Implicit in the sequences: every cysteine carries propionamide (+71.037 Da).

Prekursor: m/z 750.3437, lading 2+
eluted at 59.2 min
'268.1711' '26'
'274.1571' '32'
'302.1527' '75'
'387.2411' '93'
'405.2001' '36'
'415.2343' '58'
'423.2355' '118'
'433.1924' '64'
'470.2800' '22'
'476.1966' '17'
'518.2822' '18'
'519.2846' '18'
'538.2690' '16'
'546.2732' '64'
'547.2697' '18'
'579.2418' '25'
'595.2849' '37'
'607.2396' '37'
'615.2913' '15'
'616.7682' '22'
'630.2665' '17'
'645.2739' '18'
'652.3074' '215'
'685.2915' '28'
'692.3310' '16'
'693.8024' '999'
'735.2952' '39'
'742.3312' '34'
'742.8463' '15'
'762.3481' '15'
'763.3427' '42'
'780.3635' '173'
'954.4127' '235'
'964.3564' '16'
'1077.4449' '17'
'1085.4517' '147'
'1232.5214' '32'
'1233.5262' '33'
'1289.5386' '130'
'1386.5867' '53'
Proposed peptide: IPGFMCQGGDFTR, near certain
Modifications: only the fixed ones
Elemental formula: C65H98N18O19S2
Intensity explained: 90%
Bond coverage: 10 of 12
Neutral mass: 1498.673 Da
Order taken from the database: F11-R13
What each peak is: {"302.1527": "int. PGF", "387.2411": "a4", "415.2343": "b4", "423.2355": "y3", "433.1924": "int. PGFM", "518.2822": "a5", "538.2690": "y4", "546.2732": "b5", "595.2849": "y5", "607.2396": "int. PGFMC", "616.7682": "y10^2", "645.2739": "y11^2", "652.3074": "y6", "685.2915": "y12-17^2", "693.8024": "y12^2", "735.2952": "int. PGFMCQ", "762.3481": "y7-18", "763.3427": "y7-17", "780.3635": "y7", "954.4127": "y8", "1077.4449": "b10", "1085.4517": "y9", "1232.5214": "y10", "1233.5262": "y10 iso1", "1289.5386": "y11", "1386.5867": "y12"}

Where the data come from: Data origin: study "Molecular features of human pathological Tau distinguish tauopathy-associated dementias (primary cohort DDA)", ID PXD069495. Sample organism: Homo sapiens. Sample conditions: material: cerebral cortex; clinical group: Alzheimer disease; extract: sarkosyl-insoluble fraction. The peptides result from digestion with trypsin. Instrument of acquisition: timsTOF Pro.